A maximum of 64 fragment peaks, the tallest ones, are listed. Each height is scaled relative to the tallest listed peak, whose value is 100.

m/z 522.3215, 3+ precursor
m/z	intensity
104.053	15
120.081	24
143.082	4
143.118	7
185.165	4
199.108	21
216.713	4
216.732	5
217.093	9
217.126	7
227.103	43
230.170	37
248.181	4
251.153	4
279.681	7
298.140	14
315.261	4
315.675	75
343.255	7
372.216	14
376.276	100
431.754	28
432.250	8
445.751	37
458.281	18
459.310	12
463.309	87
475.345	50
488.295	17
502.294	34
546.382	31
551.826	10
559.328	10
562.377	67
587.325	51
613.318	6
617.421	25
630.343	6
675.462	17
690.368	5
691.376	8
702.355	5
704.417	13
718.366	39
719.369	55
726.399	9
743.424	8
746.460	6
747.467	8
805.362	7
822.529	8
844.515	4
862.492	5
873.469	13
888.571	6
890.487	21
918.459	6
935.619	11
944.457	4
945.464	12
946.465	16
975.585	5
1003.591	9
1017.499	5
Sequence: [TMT6plex]-RDELFIVSK[TMT6plex]
Estimated confidence: low, 60%
Other candidates: [TMT6plex]-REDLFIVSK[TMT6plex] [very low, 15%]; [TMT6plex]-RQ[Deamidated]DLFIVSK[TMT6plex] [very low, 15%]
Another sequence also explains some of the peaks.
Fragment matches for the first candidate: 120.08 -> F immonium, 230.17 -> intact tag, 251.15 -> b2++, 315.68 -> b3++, 372.22 -> b4++, 376.28 -> y1, 445.75 -> b5++, 459.31 -> y6-H2O++, 463.31 -> y2, 502.29 -> b6++, 551.83 -> b7++, 562.38 -> y3, 613.32 -> b3-NH3, 630.34 -> b3, 675.46 -> y4, 726.40 -> b4-NH3, 743.42 -> b4, 822.53 -> y5, 873.47 -> b5-NH3, 890.49 -> b5, 935.62 -> y6

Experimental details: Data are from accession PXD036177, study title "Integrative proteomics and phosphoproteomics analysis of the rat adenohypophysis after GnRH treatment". This sample is of Rattus norvegicus origin. The sample: material: adenohypophysis; multiplexed conditions: negative control and GnRH (gonadorelin) treated. The digestion used trypsin. Peptides were fragmented with HCD and the spectra were recorded on Q Exactive HF.